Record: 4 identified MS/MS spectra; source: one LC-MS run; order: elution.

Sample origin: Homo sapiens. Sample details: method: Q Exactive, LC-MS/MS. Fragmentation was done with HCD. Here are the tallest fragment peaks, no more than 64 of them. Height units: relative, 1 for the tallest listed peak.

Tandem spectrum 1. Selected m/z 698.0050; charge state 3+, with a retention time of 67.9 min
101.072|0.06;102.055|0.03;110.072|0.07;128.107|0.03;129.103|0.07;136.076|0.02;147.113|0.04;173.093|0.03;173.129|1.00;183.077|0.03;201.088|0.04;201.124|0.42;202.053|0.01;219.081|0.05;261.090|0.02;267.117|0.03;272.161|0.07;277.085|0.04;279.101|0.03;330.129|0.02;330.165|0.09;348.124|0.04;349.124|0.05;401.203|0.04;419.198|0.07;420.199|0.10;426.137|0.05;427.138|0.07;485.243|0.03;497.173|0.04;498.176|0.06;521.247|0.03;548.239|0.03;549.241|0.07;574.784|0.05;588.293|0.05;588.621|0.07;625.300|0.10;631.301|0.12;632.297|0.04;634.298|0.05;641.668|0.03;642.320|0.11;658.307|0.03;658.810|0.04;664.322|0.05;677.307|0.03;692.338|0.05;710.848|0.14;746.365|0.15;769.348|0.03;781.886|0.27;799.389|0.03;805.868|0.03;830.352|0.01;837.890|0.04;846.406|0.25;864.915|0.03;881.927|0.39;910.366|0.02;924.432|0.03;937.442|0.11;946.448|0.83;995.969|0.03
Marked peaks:
  769.348 y(5)+
  642.320 y(10)++
  710.848 y(11)++ +H
  746.365 y(12)++ +A
  781.886 y(13)++ +A
  846.406 y(14)++ +E
  881.927 y(15)++ +A
  946.448 y(16)++ +E
  631.301 y(16)+++
  664.322 y(17)+++ +V
  201.124 b(2)+ +TV
  330.165 b(3)+ +E
  401.203 b(4)+ +A
  837.890 y(14)-NH3++
  937.442 y(16)-H2O++
  173.129 a(2)+
  173.093 internal-EA-CO
  183.077 internal-EA-H2O
  201.088 internal-EA
  330.129 internal-EAE
  102.055 immonium E
  110.072 immonium H
  136.076 immonium Y
Shortlist:
- TVEAEAAHGTVTRHYRMY: 99%
Precursor mass error: -1.2 ppm | Source protein: Isocitrate dehydrogenase [NADP] cytoplasmic (IDH1, O75874)

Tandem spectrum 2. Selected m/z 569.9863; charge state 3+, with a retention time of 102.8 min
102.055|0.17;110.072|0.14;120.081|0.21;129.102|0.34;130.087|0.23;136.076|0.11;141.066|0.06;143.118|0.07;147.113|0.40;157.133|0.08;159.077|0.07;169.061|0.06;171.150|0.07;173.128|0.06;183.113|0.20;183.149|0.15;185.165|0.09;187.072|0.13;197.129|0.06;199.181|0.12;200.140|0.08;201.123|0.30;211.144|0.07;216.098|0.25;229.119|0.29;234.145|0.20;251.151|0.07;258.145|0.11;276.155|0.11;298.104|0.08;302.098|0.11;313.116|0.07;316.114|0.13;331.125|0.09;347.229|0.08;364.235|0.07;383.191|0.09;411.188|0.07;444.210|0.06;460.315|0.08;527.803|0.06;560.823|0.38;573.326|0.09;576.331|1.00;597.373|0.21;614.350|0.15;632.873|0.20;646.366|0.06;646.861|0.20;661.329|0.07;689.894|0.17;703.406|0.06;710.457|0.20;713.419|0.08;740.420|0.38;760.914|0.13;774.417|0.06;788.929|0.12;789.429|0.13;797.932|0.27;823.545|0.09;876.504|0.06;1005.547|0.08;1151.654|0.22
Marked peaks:
  147.113 y(1)+ +K
  276.155 y(2)+ +E
  614.350 y(6)+
  713.419 y(7)+ +V
  527.803 y(10)++ +ANR
  1151.654 y(11)+ +P
  576.331 y(11)++
  632.873 y(12)++ +L
  689.894 y(13)++ +N
  740.420 y(14)++ +T
  797.932 y(15)++ +D
  229.119 b(2)+ +LD
  444.210 b(4)+ +TN
  129.102 y(1)-H2O+
  130.087 y(1)-NH3+
  258.145 y(2)-H2O+
  788.929 y(15)-H2O++
  201.123 a(2)+
  183.149 internal-LP-CO
  197.129 internal-VP
  211.144 internal-LP
  216.098 internal-TN
  313.116 internal-DTN-H2O
  331.125 internal-DTN
  102.055 immonium E
  789.429 y(15)-H2O++ isotope
Shortlist:
- LDTNLPANRVPAGLEK: 99%
Precursor mass error: +3.2 ppm

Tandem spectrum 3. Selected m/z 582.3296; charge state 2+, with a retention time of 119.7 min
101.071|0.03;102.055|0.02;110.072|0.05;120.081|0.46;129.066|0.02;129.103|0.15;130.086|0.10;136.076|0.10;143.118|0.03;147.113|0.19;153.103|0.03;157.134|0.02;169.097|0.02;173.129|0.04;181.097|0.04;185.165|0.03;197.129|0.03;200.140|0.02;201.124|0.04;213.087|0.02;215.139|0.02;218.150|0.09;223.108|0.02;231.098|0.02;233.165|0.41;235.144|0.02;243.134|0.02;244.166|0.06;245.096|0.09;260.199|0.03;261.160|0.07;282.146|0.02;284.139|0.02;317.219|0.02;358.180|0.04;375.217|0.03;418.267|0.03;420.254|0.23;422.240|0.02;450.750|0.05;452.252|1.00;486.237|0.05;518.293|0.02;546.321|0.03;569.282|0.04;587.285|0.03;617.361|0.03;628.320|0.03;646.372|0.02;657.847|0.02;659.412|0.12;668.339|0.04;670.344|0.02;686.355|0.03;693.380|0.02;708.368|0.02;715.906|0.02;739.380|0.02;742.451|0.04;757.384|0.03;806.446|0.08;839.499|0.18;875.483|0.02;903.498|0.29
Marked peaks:
  147.113 y(1)+ +K
  218.150 y(2)+ +A
  317.219 y(3)+ +V
  418.267 y(4)+ +T
  546.321 y(5)+ +Q
  659.412 y(6)+ +L
  806.446 y(7)+ +M[Oxidation]
  903.498 y(8)+ +P
  452.252 y(8)++
  261.160 b(2)+ +FL
  129.103 y(1)-H2O+
  130.086 y(1)-NH3+
  200.140 y(2)-H2O+
  201.124 y(2)-NH3+
  742.451 y(7)-CH4SO+
  839.499 y(8)-CH4SO+
  420.254 y(8)-CH4SO++
  233.165 a(2)+
  245.096 internal-PM[Oxidation]
  358.180 internal-LPM[Oxidation]
  486.237 internal-PM[Oxidation]LQ
  587.285 internal-PM[Oxidation]LQT
  686.355 internal-PM[Oxidation]LQTV
  101.071 immonium Q
  120.081 immonium F
Shortlist:
- FLPM[Oxidation]LQTVAK: 99%
Precursor mass error: +2.3 ppm | Source protein: Myosin light polypeptide 6 (MYL6, P60660)

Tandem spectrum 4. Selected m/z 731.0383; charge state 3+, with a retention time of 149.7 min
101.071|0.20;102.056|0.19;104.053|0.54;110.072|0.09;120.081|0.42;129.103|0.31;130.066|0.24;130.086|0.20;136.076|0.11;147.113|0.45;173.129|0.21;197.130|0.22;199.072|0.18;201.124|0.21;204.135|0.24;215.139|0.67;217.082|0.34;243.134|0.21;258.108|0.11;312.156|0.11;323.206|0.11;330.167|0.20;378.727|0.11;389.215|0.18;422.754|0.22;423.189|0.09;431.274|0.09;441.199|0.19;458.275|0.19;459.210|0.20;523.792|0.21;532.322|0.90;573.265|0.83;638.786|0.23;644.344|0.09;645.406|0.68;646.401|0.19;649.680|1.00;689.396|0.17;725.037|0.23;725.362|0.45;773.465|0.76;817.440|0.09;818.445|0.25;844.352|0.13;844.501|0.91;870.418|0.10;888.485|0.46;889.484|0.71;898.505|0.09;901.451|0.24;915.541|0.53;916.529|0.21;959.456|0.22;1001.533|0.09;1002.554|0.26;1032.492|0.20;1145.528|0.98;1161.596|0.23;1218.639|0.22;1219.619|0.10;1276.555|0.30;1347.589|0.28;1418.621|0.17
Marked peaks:
  147.113 y(1)+ +K
  431.274 y(3)+ +QR
  532.322 y(4)+ +T
  645.406 y(5)+ +I
  323.206 y(5)++
  773.465 y(6)+ +Q
  844.501 y(7)+ +A
  422.754 y(7)++
  915.541 y(8)+ +A
  458.275 y(8)++
  523.792 y(9)++ +M
  1161.596 y(10)+ +D
  649.680 y(17)+++
  959.456 b(8)+
  1145.528 b(10)+ +AD
  573.265 b(10)++
  1276.555 b(11)+ +M
  638.786 b(11)++
  1347.589 b(12)+ +A
  129.103 y(1)-H2O+
  130.086 y(1)-NH3+
  378.727 y(6)-NH3++
  898.505 y(8)-NH3+
  870.418 b(7)-H2O+
  102.056 a(1)+
  217.082 a(2)+
  330.167 a(3)+
  725.037 p-H2O+++
  725.362 p-NH3+++
  197.130 internal-IT-H2O
  215.139 internal-IT
  258.108 internal-AAD
  101.071 immonium Q
  104.053 immonium M
Shortlist:
- EDLRSWTAADMAAQITQRK: 99%
Precursor mass error: +3.6 ppm